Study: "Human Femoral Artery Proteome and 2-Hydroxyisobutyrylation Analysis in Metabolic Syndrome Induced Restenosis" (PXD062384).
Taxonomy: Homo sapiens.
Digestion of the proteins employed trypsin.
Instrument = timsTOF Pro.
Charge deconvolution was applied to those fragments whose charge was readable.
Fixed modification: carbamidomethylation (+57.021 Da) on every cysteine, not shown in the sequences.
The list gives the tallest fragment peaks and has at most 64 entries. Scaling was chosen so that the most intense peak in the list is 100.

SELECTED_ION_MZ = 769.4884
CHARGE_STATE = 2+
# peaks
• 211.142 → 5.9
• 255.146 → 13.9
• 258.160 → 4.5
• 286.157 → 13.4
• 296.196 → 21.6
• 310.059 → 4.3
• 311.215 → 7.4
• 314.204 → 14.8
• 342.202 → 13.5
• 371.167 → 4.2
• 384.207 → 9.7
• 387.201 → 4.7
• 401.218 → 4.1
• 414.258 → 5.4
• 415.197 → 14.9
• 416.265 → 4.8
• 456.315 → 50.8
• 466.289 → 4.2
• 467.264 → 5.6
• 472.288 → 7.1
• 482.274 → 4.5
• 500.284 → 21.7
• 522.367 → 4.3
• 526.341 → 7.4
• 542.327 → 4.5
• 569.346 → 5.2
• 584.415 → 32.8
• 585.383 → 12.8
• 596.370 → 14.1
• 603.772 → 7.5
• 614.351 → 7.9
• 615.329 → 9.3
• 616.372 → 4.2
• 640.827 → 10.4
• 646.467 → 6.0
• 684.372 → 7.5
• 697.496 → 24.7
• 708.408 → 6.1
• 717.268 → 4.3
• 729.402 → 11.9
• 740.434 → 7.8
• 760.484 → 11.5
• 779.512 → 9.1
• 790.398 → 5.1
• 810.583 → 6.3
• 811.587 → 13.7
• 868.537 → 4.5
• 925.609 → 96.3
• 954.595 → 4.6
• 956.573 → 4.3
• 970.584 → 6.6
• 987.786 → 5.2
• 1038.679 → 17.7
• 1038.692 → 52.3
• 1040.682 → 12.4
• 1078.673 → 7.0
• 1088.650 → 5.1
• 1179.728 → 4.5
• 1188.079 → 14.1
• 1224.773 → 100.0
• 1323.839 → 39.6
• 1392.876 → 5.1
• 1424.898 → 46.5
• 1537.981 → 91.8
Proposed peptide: ITVWLDLLKPIVK
Confidence: 99%
Not ruled out: none
Modified residues: none; Chemical formula: C76H128N16O17; Precursor error: -1.4 ppm; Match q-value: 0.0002; Organism: Homo sapiens; Order not fixed by the main ion series: I11-K13
Peak annotations: y4 (456.315), y5 (584.415), y6 (697.496), y7 (810.583), y8 (925.609), y9 (1038.692), y10 (1224.773), y11 (1323.839), y12 (1424.898), b3 (314.204), b4 (500.284), b10 (1179.728), b3-H2O (296.196), b4-H2O (482.274), p-H2O 2+ (760.484), p (1537.981), int. VW-CO (258.160), int. VW (286.157), int. LDL (342.202), int. TVW (387.201), int. WLD (415.197)